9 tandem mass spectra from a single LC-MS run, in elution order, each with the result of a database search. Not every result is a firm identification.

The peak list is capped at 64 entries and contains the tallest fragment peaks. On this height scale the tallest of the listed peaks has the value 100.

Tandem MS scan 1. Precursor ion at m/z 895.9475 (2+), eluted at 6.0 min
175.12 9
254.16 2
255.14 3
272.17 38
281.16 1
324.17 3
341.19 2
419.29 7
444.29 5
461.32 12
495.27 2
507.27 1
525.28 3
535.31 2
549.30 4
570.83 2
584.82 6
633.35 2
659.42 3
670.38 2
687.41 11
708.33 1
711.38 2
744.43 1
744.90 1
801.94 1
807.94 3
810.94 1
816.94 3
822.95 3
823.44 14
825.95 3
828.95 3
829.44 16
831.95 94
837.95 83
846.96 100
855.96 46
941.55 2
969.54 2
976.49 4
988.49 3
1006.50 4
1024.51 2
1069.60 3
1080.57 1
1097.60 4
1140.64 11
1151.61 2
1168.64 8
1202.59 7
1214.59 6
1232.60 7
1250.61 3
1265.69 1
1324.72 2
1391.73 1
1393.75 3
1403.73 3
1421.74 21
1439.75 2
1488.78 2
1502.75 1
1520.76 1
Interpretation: (+304.21)-RPEGPGAQAPSS(+79.97)PR
Certainty: confident, 99%
Protein: Alpha-taxilin (TXLNA, P40222) | Protein positions: 504-517
Annotation: 175.12 = y1 | 254.16 = y2-H2O | 255.14 = y2-NH3 | 272.17 = y2 | 341.19 = y3-H3PO4 | 461.32 = b1 | 525.28 = y5-H3PO4 | 549.30 = b8++ | 584.82 = b9++ | 633.35 = b10++ | 659.42 = a3 | 670.38 = b3-NH3 | 687.41 = b3 | 711.38 = b12-H3PO4++ | 744.43 = b4 | 846.96 = parent-H3PO4++ | 941.55 = a7 | 969.54 = b7 | 1006.50 = y11-H3PO4 | 1069.60 = a8 | 1080.57 = b8-NH3 | 1097.60 = b8 | 1140.64 = a9 | 1151.61 = b9-NH3 | 1168.64 = b9 | 1232.60 = y13-H3PO4 | 1265.69 = b10 | 1421.74 = b12-H3PO4

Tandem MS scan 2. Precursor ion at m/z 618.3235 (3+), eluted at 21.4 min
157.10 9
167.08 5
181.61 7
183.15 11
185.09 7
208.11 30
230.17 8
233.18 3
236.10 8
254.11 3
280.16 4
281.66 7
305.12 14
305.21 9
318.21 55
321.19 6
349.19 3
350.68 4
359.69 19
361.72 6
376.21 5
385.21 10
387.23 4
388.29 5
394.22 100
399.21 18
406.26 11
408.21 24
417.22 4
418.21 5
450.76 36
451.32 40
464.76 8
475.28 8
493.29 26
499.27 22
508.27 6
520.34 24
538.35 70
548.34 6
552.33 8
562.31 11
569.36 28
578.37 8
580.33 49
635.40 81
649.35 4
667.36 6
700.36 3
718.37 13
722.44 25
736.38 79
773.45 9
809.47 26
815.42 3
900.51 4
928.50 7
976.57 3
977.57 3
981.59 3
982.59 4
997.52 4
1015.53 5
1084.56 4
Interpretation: (+304.21)-TSSSS(+79.97)PLSSPSK(+304.21)
Certainty: confident, 98%
Protein: Testis-expressed protein 2 (TEX2, Q8IWB9) | Protein positions: 158-169
Annotation: 157.10 = internal SP-CO | 167.08 = internal SP-H2O | 185.09 = internal SP | 305.21 = tag ion | 318.21 = y3++ | 361.72 = y4++ | 385.21 = internal PLSS | 406.26 = b1 | 451.32 = y1 | 475.28 = b2-H2O | 493.29 = b2 | 520.34 = y2-H2O | 538.35 = y2 | 552.33 = a3 | 562.31 = b3-H2O | 580.33 = b3 | 635.40 = y3 | 649.35 = b4-H2O | 667.36 = b4 | 722.44 = y4 | 736.38 = b5-H3PO4 | 809.47 = y5

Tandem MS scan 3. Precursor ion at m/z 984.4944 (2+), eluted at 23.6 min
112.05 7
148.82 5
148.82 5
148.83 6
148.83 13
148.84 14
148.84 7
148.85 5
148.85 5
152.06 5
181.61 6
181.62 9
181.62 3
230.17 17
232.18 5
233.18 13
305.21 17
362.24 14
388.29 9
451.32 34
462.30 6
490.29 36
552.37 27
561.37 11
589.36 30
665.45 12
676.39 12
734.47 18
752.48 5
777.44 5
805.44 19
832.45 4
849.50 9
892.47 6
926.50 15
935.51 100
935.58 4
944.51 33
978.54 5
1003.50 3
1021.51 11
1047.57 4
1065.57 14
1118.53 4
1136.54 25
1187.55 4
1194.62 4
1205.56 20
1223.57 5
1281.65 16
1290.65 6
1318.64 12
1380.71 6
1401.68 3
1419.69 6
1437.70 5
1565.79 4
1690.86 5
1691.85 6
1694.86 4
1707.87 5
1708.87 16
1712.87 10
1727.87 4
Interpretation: (+304.21)-GQVSESEDS(+79.97)ITK(+304.21)
Certainty: confident, 99%
Protein: Chromosome-associated kinesin KIF4A (KIF4A, O95239) | Protein positions: 807-818
Annotation: 305.21 = tag ion | 362.24 = b1 | 451.32 = y1 | 462.30 = a2 | 490.29 = b2 | 552.37 = y2 | 561.37 = a3 | 589.36 = b3 | 665.45 = y3 | 676.39 = b4 | 734.47 = y4-H3PO4 | 777.44 = a5 | 805.44 = b5 | 832.45 = y4 | 849.50 = y5-H3PO4 | 892.47 = b6 | 935.51 = parent-H3PO4++ | 978.54 = y6-H3PO4 | 1003.50 = b7-H2O | 1021.51 = b7 | 1065.57 = y7-H3PO4 | 1118.53 = b8-H2O | 1136.54 = b8 | 1194.62 = y8-H3PO4 | 1205.56 = b9-H3PO4 | 1281.65 = y9-H3PO4 | 1318.64 = b10-H3PO4 | 1380.71 = y10-H3PO4 | 1419.69 = b11-H3PO4

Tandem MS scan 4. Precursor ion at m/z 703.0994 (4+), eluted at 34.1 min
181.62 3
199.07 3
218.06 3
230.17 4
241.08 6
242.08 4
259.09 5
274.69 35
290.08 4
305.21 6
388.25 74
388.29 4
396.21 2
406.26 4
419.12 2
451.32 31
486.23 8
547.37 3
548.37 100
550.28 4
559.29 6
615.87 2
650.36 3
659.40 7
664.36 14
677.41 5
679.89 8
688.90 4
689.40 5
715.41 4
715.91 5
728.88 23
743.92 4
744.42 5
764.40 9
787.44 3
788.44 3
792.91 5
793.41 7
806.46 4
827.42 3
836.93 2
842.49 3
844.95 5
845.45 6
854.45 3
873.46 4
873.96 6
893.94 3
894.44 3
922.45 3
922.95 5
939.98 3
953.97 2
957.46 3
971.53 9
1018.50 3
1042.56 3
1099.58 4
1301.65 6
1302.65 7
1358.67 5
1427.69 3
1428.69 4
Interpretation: (+304.21)-T(+79.97)PPPRPSPLEAGSDGC(+57.02)EEPK(+304.21)
Certainty: leaning, 65%
Other contenders: (+304.21)-TPPPRPS(+79.97)PLEAGSDGC(+57.02)EEPK(+304.21), doubtful, 35%
Same sequence; the site is what is uncertain.
Protein: Spindlin interactor and repressor of chromatin-binding protein (SPINDOC, Q9BUA3) | Protein positions: 49-68
Annotation under the best match: 218.06 = internal GC(+57.02) | 241.08 = internal EE-H2O | 259.09 = internal EE | 274.69 = y2++ | 290.08 = internal C(+57.02)E | 305.21 = tag ion | 419.12 = internal C(+57.02)EE | 451.32 = y1 | 486.23 = b1 | 548.37 = y2 | 550.28 = b7-H2O++ | 559.29 = b7++ | 659.40 = y3-H2O | 664.36 = b9++ | 677.41 = y3 | 679.89 = b10-H3PO4++ | 715.41 = b11-H3PO4++ | 715.91 = b11-H3PO4++ iso1 | 728.88 = b10++ | 743.92 = b12-H3PO4++ | 744.42 = b12-H3PO4++ iso1 | 764.40 = b11++ | 787.44 = b13-H3PO4++ | 788.44 = y4-H2O | 792.91 = b12++ | 793.41 = b12++ iso1 | 806.46 = y4 | 827.42 = b13-H2O++ | 844.95 = b14-H3PO4++ | 845.45 = b14-H3PO4++ iso1 | 873.46 = b15-H3PO4++ | 873.96 = b15-H3PO4++ iso1 | 893.94 = b14++ | 894.44 = b14++ iso1 | 922.45 = b15++ | 922.95 = b15++ iso1

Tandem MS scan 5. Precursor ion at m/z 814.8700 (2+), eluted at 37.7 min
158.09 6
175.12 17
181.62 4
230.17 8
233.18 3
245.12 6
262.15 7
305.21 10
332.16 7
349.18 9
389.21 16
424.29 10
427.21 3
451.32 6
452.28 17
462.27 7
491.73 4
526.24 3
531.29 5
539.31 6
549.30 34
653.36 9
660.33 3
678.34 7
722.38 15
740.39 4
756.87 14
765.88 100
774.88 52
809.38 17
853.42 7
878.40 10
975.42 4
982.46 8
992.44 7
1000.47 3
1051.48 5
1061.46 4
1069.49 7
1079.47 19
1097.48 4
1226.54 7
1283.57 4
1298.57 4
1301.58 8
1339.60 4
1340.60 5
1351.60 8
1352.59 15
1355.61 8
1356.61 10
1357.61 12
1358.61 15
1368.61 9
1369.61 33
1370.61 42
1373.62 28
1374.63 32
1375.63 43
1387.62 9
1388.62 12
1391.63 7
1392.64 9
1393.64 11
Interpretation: (+304.21)-FSNS(+79.97)MESLSSR
Certainty: confident, 99%
Protein: Inactive tyrosine-protein kinase PEAK1 (PEAK1, Q9H792) | Protein positions: 1247-1257
Annotation: 158.09 = y1-NH3 | 175.12 = y1 | 245.12 = y2-NH3 | 262.15 = y2 | 305.21 = tag ion | 332.16 = y3-NH3 | 349.18 = y3 | 424.29 = a1 | 452.28 = b1 | 462.27 = y4 | 531.29 = y5-H2O | 539.31 = b2 | 549.30 = y5 | 653.36 = b3 | 660.33 = y6-H2O | 678.34 = y6 | 722.38 = b4-H3PO4 | 765.88 = parent-H3PO4++ | 809.38 = y7 | 853.42 = b5-H3PO4 | 878.40 = y8-H3PO4 | 982.46 = b6-H3PO4 | 992.44 = y9-H3PO4 | 1069.49 = b7-H3PO4 | 1079.47 = y10-H3PO4

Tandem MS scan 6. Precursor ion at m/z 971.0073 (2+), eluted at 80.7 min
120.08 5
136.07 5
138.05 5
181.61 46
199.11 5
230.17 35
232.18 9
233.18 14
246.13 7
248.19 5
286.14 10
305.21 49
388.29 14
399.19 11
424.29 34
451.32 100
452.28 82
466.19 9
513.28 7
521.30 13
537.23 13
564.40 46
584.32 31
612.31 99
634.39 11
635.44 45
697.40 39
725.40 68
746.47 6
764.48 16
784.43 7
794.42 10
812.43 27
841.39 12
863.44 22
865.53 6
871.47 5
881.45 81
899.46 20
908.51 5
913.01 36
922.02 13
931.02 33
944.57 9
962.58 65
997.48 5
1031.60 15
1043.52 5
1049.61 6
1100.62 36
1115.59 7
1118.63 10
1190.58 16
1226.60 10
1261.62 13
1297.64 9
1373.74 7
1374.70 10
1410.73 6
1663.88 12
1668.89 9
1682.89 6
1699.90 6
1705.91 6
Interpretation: (+304.21)-FC(+57.02)LSS(+79.97)PTEALK(+304.21)
Certainty: confident, 98%
Protein: Putative Polycomb group protein ASXL2 (ASXL2, Q76L83) | Protein positions: 1150-1160
Annotation: 120.08 = Imm-F | 199.11 = internal PT | 305.21 = tag ion | 399.19 = internal PTEA | 424.29 = a1 | 451.32 = y1 | 452.28 = b1 | 564.40 = y2 | 584.32 = a2 | 612.31 = b2 | 635.44 = y3 | 697.40 = a3 | 725.40 = b3 | 746.47 = y4-H2O | 764.48 = y4 | 784.43 = a4 | 794.42 = b4-H2O | 812.43 = b4 | 865.53 = y5 | 881.45 = b5-H3PO4 | 922.02 = parent-H3PO4++ | 944.57 = y6-H2O | 962.58 = y6 | 1031.60 = y7-H3PO4 | 1118.63 = y8-H3PO4

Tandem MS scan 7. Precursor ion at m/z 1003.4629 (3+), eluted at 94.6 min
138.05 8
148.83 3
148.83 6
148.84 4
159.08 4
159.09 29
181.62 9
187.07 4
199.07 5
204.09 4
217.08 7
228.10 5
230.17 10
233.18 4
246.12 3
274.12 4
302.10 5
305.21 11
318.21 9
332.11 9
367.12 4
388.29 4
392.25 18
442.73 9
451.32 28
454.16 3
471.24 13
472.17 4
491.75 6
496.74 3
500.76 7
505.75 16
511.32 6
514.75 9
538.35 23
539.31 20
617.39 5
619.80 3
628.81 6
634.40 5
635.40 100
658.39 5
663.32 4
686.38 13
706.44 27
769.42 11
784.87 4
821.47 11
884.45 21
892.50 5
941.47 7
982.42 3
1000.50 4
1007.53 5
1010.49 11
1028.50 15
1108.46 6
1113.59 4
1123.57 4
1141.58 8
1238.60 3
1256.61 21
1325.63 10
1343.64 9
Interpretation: (+304.21)-SFFT(+79.97)DGSLDSWGTSEDADAPSK(+304.21)
Certainty: confident, 99%
Protein: Rho GTPase-activating protein 23 (ARHGAP23, Q9P227) | Protein positions: 653-674
Annotation: 159.08 = internal GT | 159.09 = Imm-W | 187.07 = internal DA | 199.07 = internal SE-H2O | 217.08 = internal SE | 246.12 = internal SW-CO | 274.12 = internal SW | 302.10 = internal DAD | 305.21 = tag ion | 318.21 = y3++ | 332.11 = internal SED | 392.25 = b1 | 451.32 = y1 | 511.32 = a2 | 538.35 = y2 | 539.31 = b2 | 617.39 = y3-H2O | 635.40 = y3 | 658.39 = a3 | 686.38 = b3 | 706.44 = y4 | 769.42 = b4-H3PO4 | 821.47 = y5 | 884.45 = b5-H3PO4 | 892.50 = y6 | 941.47 = b6-H3PO4 | 982.42 = b5 | 1007.53 = y7 | 1028.50 = b7-H3PO4 | 1108.46 = b7-H2O | 1141.58 = b8-H3PO4 | 1256.61 = b9-H3PO4 | 1343.64 = b10-H3PO4

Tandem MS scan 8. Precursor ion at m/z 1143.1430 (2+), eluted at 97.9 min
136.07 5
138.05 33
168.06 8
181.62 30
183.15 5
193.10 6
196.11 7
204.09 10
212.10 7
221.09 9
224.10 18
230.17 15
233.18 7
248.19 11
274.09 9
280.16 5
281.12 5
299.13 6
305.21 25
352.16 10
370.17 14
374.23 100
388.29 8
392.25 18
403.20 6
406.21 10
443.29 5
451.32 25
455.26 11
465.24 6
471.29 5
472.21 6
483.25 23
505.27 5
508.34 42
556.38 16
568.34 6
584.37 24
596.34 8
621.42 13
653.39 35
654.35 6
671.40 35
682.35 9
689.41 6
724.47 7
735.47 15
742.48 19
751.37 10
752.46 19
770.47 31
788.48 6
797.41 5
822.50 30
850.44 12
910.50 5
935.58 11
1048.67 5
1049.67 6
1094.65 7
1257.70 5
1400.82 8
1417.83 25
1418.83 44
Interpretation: (+304.21)-S(+79.97)PISVPGGSALISNLGK(+304.21)
Certainty: confident, 99%
Protein: Host cell factor 1 (HCFC1, P51610) | Protein positions: 666-682
Annotation: 212.10 = internal PGG | 299.13 = internal PGGS | 305.21 = tag ion | 370.17 = internal PGGSA | 451.32 = y1 | 471.29 = b2-H3PO4 | 472.21 = b1 | 483.25 = internal PGGSAL | 508.34 = y2 | 584.37 = b3-H3PO4 | 621.42 = y3 | 654.35 = a3 | 671.40 = b4-H3PO4 | 682.35 = b3 | 735.47 = y4 | 751.37 = b4-H2O | 770.47 = b5-H3PO4 | 822.50 = y5 | 850.44 = b5-H2O | 935.58 = y6 | 1048.67 = y7 | 1049.67 = y7 iso1 | 1417.83 = y12

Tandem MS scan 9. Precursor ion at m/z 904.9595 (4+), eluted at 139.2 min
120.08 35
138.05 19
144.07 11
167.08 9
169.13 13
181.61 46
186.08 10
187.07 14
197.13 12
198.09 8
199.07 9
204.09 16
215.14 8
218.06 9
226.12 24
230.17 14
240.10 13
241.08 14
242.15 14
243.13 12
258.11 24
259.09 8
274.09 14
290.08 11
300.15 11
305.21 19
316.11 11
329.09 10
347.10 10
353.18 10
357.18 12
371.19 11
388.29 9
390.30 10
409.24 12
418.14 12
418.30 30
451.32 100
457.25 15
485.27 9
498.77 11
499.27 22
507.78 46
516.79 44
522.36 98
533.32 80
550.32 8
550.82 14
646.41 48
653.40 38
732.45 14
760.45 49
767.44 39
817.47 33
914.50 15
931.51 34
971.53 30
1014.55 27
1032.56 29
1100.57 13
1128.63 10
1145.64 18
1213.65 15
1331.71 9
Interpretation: (+304.21)-LDLNGNTLGEEGC(+57.02)EQLQEVLEGFNMAK(+304.21)
Certainty: confident, 99%
Protein: Ran GTPase-activating protein 1 (RANGAP1, P46060) | Protein positions: 326-352
Annotation: 120.08 = Imm-F | 187.07 = internal GE | 197.13 = internal TL-H2O | 215.14 = internal TL | 218.06 = internal GC(+57.02) | 240.10 = internal EQ-H2O | 241.08 = internal EE-H2O | 242.15 = internal QL | 243.13 = internal LE | 258.11 = internal EQ | 259.09 = internal EE | 290.08 = internal C(+57.02)E | 300.15 = internal LGE | 305.21 = tag ion | 316.11 = internal GEE | 329.09 = internal EGC(+57.02)-H2O | 347.10 = internal EGC(+57.02) | 353.18 = internal EQL-H2O | 357.18 = internal QEV | 371.19 = internal EQL | 390.30 = a1 | 418.14 = internal C(+57.02)EQ | 418.30 = b1 | 451.32 = y1 | 522.36 = y2 | 533.32 = b2 | 646.41 = b3 | 653.40 = y3 | 732.45 = a4 | 760.45 = b4 | 767.44 = y4 | 817.47 = b5 | 914.50 = y5 | 931.51 = b6 | 971.53 = y6 | 1014.55 = b7-H2O | 1032.56 = b7 | 1100.57 = y7 | 1128.63 = b8-NH3 | 1145.64 = b8 | 1213.65 = y8 | 1331.71 = b10

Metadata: The biological source of the sample is Homo sapiens. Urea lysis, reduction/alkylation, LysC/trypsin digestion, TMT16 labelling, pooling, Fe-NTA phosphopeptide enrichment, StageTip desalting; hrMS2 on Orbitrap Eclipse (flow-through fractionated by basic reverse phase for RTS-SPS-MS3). Experimental condition: strain: RPE1; material: cells; tmt mix: wild type and Cdh1 mutant, barasertib and untreated. The proteins underwent trypsin digestion. The mass spectrometer used was Orbitrap Eclipse, with HCD as the fragmentation method.